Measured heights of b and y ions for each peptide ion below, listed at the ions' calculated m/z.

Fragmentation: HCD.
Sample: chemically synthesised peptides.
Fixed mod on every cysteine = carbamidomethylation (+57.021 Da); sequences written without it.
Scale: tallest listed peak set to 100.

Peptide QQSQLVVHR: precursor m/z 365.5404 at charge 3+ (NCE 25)
156.593	3	y(2)++
175.119	15	y(1)
206.127	11	y(3)++
255.661	10	y(4)++
257.124	3	b(2)
312.178	29	y(2)
344.156	3	b(3)
376.232	2	y(6)++
411.246	100	y(3)
419.748	24	y(7)++
472.215	11	b(4)
510.315	43	y(4)
585.299	8	b(5)
623.399	20	y(5)

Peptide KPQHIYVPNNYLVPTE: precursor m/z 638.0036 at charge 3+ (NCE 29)
148.060	11	y(1)
226.155	1	b(2)
249.108	24	y(2)
346.161	100	y(3)
384.214	4	b(6)++
433.748	4	b(7)++
445.229	4	y(4)
491.272	2	b(4)
539.296	3	b(9)++
596.317	29	b(10)++
604.357	3	b(5)
677.849	38	b(11)++
734.391	26	b(12)++
767.420	4	b(6)
783.925	13	b(13)++
866.488	16	b(7)
1191.627	2	b(10)

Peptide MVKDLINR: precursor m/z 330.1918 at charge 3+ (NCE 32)
175.119	44	y(1)
201.627	4	y(3)++
289.162	100	y(2)
379.730	7	y(6)++
402.246	49	y(3)
474.238	13	b(4)
515.330	54	y(4)
630.357	87	y(5)
758.452	7	y(6)

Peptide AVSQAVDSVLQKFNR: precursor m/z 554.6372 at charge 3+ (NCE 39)
171.113	76	b(2)
175.119	25	y(1)
258.145	8	b(3)
289.162	18	y(2)
346.696	1	y(5)++
386.203	9	b(4)
403.238	15	y(6)++
436.230	50	y(3)
452.772	8	y(7)++
457.241	4	b(5)
496.288	24	y(8)++
553.801	29	y(9)++
564.325	61	y(4)
603.336	19	y(10)++
638.854	24	y(11)++
692.384	76	y(5)
702.883	1	y(12)++
746.399	6	y(13)++
805.468	100	y(6)
904.536	25	y(7)
991.568	52	y(8)
1106.595	77	y(9)
1205.664	24	y(10)
1276.701	26	y(11)

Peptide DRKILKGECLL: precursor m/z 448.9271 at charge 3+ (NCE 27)
132.102	37	y(1)
245.186	5	y(2)
272.135	1	b(2)
377.750	2	b(6)++
400.230	2	b(3)
470.782	5	b(8)++
513.314	3	b(4)
550.798	81	b(9)++
607.340	100	b(10)++
626.398	5	b(5)
754.493	3	b(6)
940.557	1	b(8)

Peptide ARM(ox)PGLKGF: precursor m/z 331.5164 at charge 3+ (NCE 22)
166.086	15	y(1)
188.094	62	b(3)++
223.108	4	y(2)
228.146	54	b(2)
236.620	4	b(4)++
261.158	2	y(5)++
265.131	21	b(5)++
309.684	50	y(6)++
351.203	38	y(3)
375.181	100	b(3)
383.202	4	y(7)++
414.231	13	b(8)++
461.252	23	y(8)++
464.287	58	y(4)
521.308	44	y(5)
529.255	10	b(5)
618.361	56	y(6)
642.339	4	b(6)

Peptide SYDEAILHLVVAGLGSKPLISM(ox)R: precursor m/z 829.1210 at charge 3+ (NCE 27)
175.119	4	y(1)
251.103	20	b(2)
366.130	24	b(3)
366.707	7	y(6)++
409.186	8	y(3)
430.755	7	y(7)++
474.271	5	y(8)++
495.172	16	b(4)
502.781	13	y(9)++
521.764	2	b(9)++
522.270	6	y(4)
559.324	6	y(10)++
566.209	40	b(5)
571.298	3	b(10)++
587.834	13	y(11)++
620.832	3	b(11)++
623.353	13	y(12)++
635.354	4	y(5)
656.351	3	b(12)++
672.887	13	y(13)++
679.293	23	b(6)
684.862	8	b(13)++
722.421	23	y(14)++
732.407	98	y(6)
741.404	2	b(14)++
769.914	3	b(15)++
778.963	33	y(15)++
792.377	9	b(7)
813.430	2	b(16)++
847.493	100	y(16)++
860.502	7	y(7)
904.035	81	y(17)++
947.534	6	y(8)
960.577	36	y(18)++
996.095	21	y(19)++
1004.556	17	y(9)
1042.520	11	b(9)
1060.617	11	y(20)++
1117.640	2	y(10)
1118.130	28	y(21)++
1141.589	13	b(10)
1156.122	1	b(22)++
1174.661	7	y(11)
1240.657	10	b(11)
1245.698	4	y(12)
1311.694	8	b(12)
1344.767	3	y(13)
1368.716	9	b(13)
1443.835	2	y(14)
1481.800	6	b(14)
1538.821	4	b(15)
1625.853	5	b(16)

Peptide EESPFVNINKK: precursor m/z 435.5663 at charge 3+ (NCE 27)
147.113	5	y(1)
251.671	1	y(4)++
259.092	3	b(2)
275.208	3	y(2)
308.692	6	y(5)++
358.227	7	y(6)++
389.251	8	y(3)
431.761	23	y(7)++
480.287	100	y(8)++
502.335	7	y(4)
523.803	61	y(9)++
588.325	2	y(10)++
590.246	2	b(5)
616.378	24	y(5)
715.446	18	y(6)
862.515	12	y(7)

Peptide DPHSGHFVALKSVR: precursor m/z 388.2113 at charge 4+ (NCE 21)
175.119	8	y(1)
181.113	10	y(3)++
213.087	10	b(2)
245.161	5	y(4)++
274.187	8	y(2)
307.196	8	y(8)+++
316.133	12	b(6)++
337.221	12	y(6)++
350.146	5	b(3)
352.882	8	y(9)+++
361.219	70	y(3)
371.889	5	y(10)+++
386.756	22	y(7)++
389.667	10	b(7)++
400.900	40	y(11)+++
439.201	10	b(8)++
446.586	100	y(12)+++
460.290	43	y(8)++
474.720	40	b(9)++
478.937	8	y(13)+++
489.314	10	y(4)
531.262	5	b(10)++
600.846	5	y(11)++
602.398	2	y(5)
631.258	2	b(6)
673.436	8	y(6)
948.432	2	b(9)

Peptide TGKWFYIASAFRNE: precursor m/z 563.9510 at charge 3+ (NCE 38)
148.060	11	y(1)
159.076	12	b(2)
262.103	4	y(2)
283.140	5	y(4)++
287.171	7	b(3)
318.659	1	y(5)++
392.195	4	b(6)++
418.204	12	y(3)
473.251	9	b(4)
565.273	56	y(4)
609.301	2	y(10)++
620.319	25	b(5)
636.310	47	y(5)
723.342	100	y(6)
783.382	50	b(6)
794.379	98	y(7)
896.466	9	b(7)
907.463	12	y(8)
967.504	1	b(8)
1070.526	1	y(9)